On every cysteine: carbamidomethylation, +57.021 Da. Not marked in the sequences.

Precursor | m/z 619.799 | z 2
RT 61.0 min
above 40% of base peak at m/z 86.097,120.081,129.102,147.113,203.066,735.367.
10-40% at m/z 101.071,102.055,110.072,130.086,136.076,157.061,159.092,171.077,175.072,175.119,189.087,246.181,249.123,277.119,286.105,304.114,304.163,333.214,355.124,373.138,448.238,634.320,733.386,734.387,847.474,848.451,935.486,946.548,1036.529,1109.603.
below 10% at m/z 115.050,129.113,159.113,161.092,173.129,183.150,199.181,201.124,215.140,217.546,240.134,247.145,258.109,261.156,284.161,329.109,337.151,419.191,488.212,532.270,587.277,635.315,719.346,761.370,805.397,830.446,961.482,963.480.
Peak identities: 86.097 imm. L/I; 129.102 y1-H2O; 130.086 y1-NH3; 147.113 y1; 159.092 imm. W; 161.092 int TS-CO; 171.077 int TS-H2O; 173.129 int SL-CO; 175.072 a2; 189.087 int TS; 201.124 int SL; 203.066 b2; 215.140 int LT; 246.181 y2; 286.105 b3-H2O; 304.114 b3; 333.214 y3; 373.138 b4-H2O; 448.238 y4; 488.212 int WN(deam)SV; 634.320 y5; 735.367 y6; 830.446 y7-H2O; 848.451 y7; 935.486 y8; 1036.529 y9
Proposed sequence: SDTSLTWN(deam)SVK, 99%
Modifications: deamidation on N8; Theoretical neutral mass: 1237.5826 Da; Intensity explained: 57%; Bonds covered: 9 of 10; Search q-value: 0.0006; From protein: Lactotransferrin (LTF, P02788); Residues the ladder does not order: S1-D2

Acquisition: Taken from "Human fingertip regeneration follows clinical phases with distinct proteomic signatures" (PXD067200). Sampled organism(s): Homo sapiens. Experimental condition: material: wound fluid; clinical group: fingertip amputation wound; treatment: silicone finger cap. The peptides come from proteins digested with trypsin. Source instrument: Q Exactive HF.